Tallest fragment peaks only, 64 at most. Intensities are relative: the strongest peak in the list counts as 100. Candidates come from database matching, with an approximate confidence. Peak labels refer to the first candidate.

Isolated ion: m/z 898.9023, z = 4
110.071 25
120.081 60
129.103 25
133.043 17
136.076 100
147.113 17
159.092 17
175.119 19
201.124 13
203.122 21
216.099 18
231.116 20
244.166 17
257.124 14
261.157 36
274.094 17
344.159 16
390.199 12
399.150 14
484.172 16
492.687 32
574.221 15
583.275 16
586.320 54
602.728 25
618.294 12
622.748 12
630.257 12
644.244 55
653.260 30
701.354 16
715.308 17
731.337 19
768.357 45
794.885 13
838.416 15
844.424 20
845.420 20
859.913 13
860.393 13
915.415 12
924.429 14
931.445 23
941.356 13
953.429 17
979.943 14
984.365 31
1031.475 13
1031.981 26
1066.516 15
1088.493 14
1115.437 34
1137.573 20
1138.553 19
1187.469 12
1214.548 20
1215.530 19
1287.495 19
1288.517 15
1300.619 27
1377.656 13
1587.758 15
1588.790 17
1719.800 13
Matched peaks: 136.076 = Y immonium; 120.081 = F immonium; 644.244 = b11-H2O++; 586.320 = y5; 261.157 = y2; 492.687 = b8++; 984.365 = b8; 653.260 = b11++; 1300.619 = y11; 1031.981 = y18++ iso1; 602.728 = b10++; 129.103 = y1-H2O; 110.071 = H immonium; 203.122 = MV-CO internal; 1137.573 = y10; 231.116 = MV internal; 1287.495 = b11-H2O; 216.099 = SQ internal; 147.113 = y1; 953.429 = y8; 344.159 = SQQ internal; 701.354 = y6; 1066.516 = y9; 1587.758 = y14; 574.221 = b9++; 838.416 = y7; 257.124 = QQ internal; 201.124 = LS internal; 1031.475 = y18++; 859.913 = y15++; 915.415 = y16-NH3++; 390.199 = y3
Peptide: (+43.01)-HMHFDGTDYGTLLSQQMGMVYALDHDPVENK
Est. probability: 0.40
Could also be: none found

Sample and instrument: Sample: Homo sapiens. Sample details: material: urine; method: Orbitrap Exploris 480, FAIMS 3 compensation voltages, 180 min gradient. The protease here was trypsin. Peptide fragmentation: HCD.